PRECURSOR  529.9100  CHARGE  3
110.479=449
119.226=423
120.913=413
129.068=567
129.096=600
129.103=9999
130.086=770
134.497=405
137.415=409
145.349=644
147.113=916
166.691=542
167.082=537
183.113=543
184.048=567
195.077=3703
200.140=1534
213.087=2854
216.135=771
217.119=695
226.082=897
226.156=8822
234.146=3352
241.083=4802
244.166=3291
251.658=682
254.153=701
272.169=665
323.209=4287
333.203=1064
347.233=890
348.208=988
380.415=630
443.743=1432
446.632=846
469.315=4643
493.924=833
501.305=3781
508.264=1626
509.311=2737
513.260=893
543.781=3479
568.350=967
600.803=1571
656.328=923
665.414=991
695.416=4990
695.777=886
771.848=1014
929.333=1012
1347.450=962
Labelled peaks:
147.113,y1+ +K
234.146,y2+ +S
347.233,y3+ +L
501.305,y5+ +PG
443.743,y8++ +DRN
508.264,y9++ +E
543.781,y10++ +A
600.803,y11++ +N
129.103,y1-H2O+
130.086,y1-NH3+
216.135,y2-H2O+
217.119,y2-NH3+
241.083,b2-H2O+
Candidate: EEENAEDRNPGLSK
Match probability: 0.90
Chemical formula: C63H102N20O28; Share of listed intensity explained: 37%; Bonds covered: 8 of 13; Order not shown by the fragments: D7-N9, P10-G11

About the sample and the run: Taxon: Homo sapiens. The method of fragmentation was HCD.